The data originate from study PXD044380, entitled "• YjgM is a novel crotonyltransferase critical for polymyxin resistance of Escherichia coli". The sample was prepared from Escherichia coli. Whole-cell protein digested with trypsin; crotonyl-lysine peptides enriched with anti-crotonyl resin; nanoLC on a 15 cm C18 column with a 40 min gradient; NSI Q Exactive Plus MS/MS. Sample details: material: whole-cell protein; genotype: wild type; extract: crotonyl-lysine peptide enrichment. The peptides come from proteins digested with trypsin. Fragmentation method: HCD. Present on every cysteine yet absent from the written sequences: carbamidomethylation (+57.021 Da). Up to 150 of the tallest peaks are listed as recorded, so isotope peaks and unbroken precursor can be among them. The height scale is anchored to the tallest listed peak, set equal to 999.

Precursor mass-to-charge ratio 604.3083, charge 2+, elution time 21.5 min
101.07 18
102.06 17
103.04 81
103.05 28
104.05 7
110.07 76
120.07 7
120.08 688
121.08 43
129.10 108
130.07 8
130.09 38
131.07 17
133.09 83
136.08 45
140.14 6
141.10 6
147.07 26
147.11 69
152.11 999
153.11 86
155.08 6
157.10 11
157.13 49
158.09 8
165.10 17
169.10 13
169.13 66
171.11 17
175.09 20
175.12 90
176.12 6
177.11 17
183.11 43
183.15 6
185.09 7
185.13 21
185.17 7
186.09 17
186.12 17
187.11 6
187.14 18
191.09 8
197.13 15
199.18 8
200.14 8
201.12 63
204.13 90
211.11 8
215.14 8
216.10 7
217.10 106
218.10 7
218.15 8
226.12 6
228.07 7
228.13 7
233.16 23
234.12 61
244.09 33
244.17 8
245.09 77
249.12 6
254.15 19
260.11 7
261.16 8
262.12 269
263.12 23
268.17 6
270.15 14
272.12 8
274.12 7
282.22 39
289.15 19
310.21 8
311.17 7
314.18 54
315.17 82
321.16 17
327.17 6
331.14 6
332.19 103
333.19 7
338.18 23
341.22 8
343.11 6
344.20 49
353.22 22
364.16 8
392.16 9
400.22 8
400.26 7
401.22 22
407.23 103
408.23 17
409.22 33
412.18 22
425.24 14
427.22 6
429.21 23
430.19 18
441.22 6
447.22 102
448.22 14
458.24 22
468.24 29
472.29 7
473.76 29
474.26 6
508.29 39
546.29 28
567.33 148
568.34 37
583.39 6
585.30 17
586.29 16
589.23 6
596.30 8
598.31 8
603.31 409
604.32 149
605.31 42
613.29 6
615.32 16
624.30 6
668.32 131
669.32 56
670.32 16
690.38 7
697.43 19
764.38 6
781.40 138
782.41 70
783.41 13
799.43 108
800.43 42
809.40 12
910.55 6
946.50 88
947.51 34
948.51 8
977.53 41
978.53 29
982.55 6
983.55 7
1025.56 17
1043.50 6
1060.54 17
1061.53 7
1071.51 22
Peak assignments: 120.08 -> imm(F); 262.12 -> b2; 129.10 -> y1-H2O; 799.43 -> y7; 332.19 -> y3; 447.22 -> y4; 204.13 -> y2; 946.50 -> y8; 315.17 -> y3-NH3; 245.09 -> b2-NH3; 147.11 -> y1; 234.12 -> a2; 314.18 -> y3-H2O; 121.08 -> imm(F) 13C; 800.43 -> y7 13C; 130.09 -> y1-NH3; 947.51 -> y8 13C; 468.24 -> int(K(cr)GVD); 473.76 -> y8++; 546.29 -> y5; 429.21 -> y4-H2O; 263.12 -> b2 13C; 353.22 -> int(K(cr)GV); 401.22 -> int(FK(cr)G); 458.24 -> int(NFK(cr)); 430.19 -> y4-NH3; 101.07 -> imm(Q); 186.12 -> y2-H2O; 585.30 -> y6-H2O; 1060.54 -> y9; 586.29 -> y6-NH3; 448.22 -> y4 13C; 392.16 -> b3-NH3; 400.22 -> y7++; 272.12 -> int(GVD); 948.51 -> y8 13C2; 333.19 -> y3 13C; 474.26 -> y8++ 13C; 1043.50 -> b9-H2O; 187.11 -> y2-NH3
Possible peptides:
#1 FNFK(cr)GVDQGK [almost certain]
Modified residues: crotonylation on K4
Elemental formula: C56H82N14O16
Error: -1.1 ppm
Matched intensity: 37%
Cleavages seen: 8 of 9
Organism: Escherichia coli